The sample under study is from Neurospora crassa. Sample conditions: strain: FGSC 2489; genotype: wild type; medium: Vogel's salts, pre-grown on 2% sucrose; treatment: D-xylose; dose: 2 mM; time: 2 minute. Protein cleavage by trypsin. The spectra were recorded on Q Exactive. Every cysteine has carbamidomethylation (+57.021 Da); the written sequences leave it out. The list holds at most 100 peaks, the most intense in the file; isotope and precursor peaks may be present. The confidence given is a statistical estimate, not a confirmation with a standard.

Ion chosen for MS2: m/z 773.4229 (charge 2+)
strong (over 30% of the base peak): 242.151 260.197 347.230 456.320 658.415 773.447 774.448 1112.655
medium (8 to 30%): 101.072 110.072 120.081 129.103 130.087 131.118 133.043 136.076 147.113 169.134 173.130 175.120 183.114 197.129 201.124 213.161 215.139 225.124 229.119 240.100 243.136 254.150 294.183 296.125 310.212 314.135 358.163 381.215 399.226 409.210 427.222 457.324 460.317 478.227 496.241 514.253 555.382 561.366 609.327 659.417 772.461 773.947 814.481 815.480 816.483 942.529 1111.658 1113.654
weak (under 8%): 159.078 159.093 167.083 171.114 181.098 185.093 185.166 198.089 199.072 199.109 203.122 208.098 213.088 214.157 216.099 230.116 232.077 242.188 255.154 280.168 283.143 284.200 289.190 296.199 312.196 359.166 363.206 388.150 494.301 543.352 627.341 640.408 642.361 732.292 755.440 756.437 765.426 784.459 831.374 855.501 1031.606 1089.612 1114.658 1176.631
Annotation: 147.113 is y1 +K; 260.197 is y2 +L; 456.320 is y4 +PV; 784.459 is y7 +NDV; 855.501 is y8 +A; 942.529 is y9 +S; 1176.631 is y11 +SF; 242.151 is b2 +LQ; 129.103 is y1-H2O; 130.087 is y1-NH3; 242.188 is y2-H2O; 225.124 is b2-NH3; 214.157 is a2; 296.199 is VPV internal; 310.212 is PVL internal; 388.150 is SAND internal; 101.072 is Imm-Q; 120.081 is Imm-F; 457.324 is y4 iso1
Peptide matches:
#1 LQQSFSANDVPVLK (high, 90%)
Modified residues: none
Molecular formula: C69H112N18O22
Calculated mass: 1544.8199 Da
Mass error: +7.4 ppm
Share of listed intensity explained: 24%
Backbone bonds with an ion: 8 of 13
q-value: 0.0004
Protein match: PUM-HD domain-containing protein (NCU16560, V5IR29)
Residues: 385-398
Residues the ladder does not order: L1-Q2, S4-F5, N8-V10, P11-V12